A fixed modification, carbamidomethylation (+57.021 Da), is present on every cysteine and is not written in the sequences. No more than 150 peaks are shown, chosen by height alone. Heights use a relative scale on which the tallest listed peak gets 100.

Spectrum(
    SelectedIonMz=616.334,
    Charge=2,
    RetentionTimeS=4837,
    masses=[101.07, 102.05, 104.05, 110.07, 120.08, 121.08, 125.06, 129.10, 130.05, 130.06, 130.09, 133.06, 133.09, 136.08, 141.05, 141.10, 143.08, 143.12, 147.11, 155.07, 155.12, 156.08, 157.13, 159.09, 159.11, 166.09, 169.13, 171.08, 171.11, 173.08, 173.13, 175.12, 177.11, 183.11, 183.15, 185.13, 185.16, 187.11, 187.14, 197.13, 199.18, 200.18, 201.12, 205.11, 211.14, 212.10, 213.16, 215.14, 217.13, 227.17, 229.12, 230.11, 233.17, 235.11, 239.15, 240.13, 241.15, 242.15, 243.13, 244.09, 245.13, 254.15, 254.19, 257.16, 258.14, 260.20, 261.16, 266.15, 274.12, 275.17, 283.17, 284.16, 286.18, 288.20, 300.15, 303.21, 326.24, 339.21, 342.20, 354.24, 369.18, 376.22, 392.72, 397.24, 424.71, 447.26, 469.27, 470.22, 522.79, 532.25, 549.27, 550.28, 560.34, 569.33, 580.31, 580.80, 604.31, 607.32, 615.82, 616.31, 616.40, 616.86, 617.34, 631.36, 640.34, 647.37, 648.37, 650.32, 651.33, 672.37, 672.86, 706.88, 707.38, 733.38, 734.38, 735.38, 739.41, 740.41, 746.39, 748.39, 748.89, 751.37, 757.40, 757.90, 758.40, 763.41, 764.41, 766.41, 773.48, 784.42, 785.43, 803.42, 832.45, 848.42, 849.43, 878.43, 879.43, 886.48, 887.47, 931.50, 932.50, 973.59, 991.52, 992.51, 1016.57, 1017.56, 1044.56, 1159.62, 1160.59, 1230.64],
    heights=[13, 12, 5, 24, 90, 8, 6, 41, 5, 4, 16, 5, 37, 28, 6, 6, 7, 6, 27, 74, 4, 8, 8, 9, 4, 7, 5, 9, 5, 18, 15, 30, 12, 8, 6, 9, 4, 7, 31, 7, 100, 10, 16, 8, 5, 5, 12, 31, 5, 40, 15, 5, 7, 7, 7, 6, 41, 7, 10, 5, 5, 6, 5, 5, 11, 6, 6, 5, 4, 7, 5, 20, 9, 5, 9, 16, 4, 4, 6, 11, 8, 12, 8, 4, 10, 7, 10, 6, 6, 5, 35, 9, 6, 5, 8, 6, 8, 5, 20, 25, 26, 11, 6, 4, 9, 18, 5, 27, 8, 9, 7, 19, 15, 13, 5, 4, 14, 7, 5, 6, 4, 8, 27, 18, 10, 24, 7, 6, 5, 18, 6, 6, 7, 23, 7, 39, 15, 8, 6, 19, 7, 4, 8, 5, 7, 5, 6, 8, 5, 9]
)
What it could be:
#1 [+27.9949]-VILDLTPNYR - 0.85
PTMs: formylation on the N-terminus; Molecular formula: C56H90N14O17; Theoretical neutral mass: 1230.6608 Da; Backbone bonds with an ion: 6 of 9; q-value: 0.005; Protein: Amino acid transporter heavy chain SLC3A2 (SLC3A2, P08195); Organism: Homo sapiens; Measured neutral mass: 1230.653 Da; Stretches of unproven order: V1-I2, P7-Y9
Explained peaks: 241.15 = b2 | 878.43 = y7 | 549.27 = y4 | 175.12 = y1 | 136.08 = imm(Y) | 650.32 = y5 | 763.41 = y6 | 879.43 = y7 isotope | 213.16 = a2 | 354.24 = b3 | 469.27 = b4 | 550.28 = y4 isotope | 991.52 = y8 | 651.33 = y5 isotope | 764.41 = y6 isotope | 532.25 = y4-NH3 | 326.24 = a3

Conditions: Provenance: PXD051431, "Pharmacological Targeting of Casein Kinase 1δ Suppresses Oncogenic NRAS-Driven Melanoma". Derived from Homo sapiens. The sample: material: cells; treatment: bait: FLAG-S-USP46; extract: tandem affinity purification (anti-FLAG then S-protein). Protease used: trypsin. Which instrument and fragmentation? Q Exactive and HCD.